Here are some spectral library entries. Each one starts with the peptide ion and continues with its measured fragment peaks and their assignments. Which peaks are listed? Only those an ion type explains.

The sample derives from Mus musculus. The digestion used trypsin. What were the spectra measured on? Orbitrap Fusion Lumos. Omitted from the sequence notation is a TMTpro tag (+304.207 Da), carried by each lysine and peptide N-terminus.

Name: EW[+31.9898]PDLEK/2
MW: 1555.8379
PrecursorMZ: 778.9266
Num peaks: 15
305.213 57 cleaved tag
406.261 16 a1
431.155 8 internal W[+31.9898]PD
434.256 69 b1
451.319 84 y1
580.361 48 y2
624.330 33 a2
652.325 79 b2
693.445 73 y3
808.471 10 y4
864.403 100 b4
905.523 86 y5
949.489 9 a5
977.487 28 b5
1123.589 22 y6
Match probability: 0.90

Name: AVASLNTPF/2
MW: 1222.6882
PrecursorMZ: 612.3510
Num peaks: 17
120.081 18 F immonium
199.107 9 internal TP
216.098 6 internal NT
263.139 100 y2
305.214 15 cleaved tag
348.257 6 a1
364.186 5 y3
376.252 25 b1
475.320 28 b2
546.357 45 b3
615.378 24 b4-H2O
633.389 52 b4
718.477 7 a5
728.464 16 b5-H2O
746.474 22 b5
860.516 31 b6
961.560 6 b7
Match probability: 0.99